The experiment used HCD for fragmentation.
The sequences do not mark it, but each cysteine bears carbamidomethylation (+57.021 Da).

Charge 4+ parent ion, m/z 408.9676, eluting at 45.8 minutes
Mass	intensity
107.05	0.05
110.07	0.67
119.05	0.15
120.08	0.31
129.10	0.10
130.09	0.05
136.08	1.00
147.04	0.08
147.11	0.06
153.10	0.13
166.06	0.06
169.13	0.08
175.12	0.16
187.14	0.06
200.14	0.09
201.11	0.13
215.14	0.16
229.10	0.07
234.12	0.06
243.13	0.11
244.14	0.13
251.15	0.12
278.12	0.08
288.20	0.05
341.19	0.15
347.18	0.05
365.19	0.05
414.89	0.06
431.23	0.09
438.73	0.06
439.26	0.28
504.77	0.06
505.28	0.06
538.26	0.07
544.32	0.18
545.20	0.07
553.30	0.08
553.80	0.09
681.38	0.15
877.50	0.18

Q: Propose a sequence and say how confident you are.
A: YNIHPMPVHLQQR
Match confidence: 99%

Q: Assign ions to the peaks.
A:
- 110.07: Imm-H
- 136.08: Imm-Y
- 175.12: y1
- 201.11: internal PM-CO
- 229.10: internal PM
- 251.15: internal IH
- 341.19: y5²⁺
- 365.19: internal NIH
- 414.89: y10³⁺
- 431.23: y3
- 439.26: y7²⁺
- 504.77: y8²⁺
- 505.28: y8²⁺ iso1
- 544.32: y4
- 553.30: y9²⁺
- 553.80: y9²⁺ iso1
- 681.38: y5
- 877.50: y7